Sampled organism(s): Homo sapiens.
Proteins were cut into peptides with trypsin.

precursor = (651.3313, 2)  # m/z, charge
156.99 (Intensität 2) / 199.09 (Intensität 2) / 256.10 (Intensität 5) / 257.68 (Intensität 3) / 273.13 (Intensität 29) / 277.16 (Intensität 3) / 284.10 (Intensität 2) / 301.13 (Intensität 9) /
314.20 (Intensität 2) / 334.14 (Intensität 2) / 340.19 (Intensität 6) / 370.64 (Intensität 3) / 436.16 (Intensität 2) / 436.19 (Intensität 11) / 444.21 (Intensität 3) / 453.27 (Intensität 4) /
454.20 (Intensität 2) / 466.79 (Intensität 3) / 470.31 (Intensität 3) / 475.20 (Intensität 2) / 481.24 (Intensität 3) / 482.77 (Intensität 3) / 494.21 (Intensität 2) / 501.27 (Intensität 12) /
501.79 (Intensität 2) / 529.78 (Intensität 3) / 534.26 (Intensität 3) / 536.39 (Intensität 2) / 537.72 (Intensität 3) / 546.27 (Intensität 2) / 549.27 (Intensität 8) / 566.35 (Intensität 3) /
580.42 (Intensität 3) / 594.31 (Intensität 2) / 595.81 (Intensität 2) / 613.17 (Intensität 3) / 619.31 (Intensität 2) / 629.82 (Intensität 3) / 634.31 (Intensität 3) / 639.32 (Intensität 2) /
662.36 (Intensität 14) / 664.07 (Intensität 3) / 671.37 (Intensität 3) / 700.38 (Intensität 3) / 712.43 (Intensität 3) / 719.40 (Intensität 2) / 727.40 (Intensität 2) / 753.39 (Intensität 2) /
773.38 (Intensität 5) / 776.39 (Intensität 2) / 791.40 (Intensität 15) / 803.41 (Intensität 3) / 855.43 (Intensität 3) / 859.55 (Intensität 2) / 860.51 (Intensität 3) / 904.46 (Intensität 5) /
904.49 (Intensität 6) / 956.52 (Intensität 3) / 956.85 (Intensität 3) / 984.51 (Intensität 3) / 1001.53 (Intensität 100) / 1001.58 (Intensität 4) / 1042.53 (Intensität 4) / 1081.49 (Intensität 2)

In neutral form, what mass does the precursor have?
1300.648 Da, calculated as (m/z − 1.00728) × 2.

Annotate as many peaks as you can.
436.19 = y3, 549.27 = y4, 662.36 = y5, 791.40 = y6, 904.49 = y7, 1001.53 = y8, 501.27 = y8(2+), 594.31 = y9(2+), 301.13 = b2, 753.39 = b6, 773.38 = y6-18, 984.51 = y8-17, 273.13 = a2, 340.19 = int PLE

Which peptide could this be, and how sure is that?
(cam)-GWPLELLC(cam)EK
Probability correct: 85%

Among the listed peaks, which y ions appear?
y3, y4, y5, y6, y7, y8 and y9.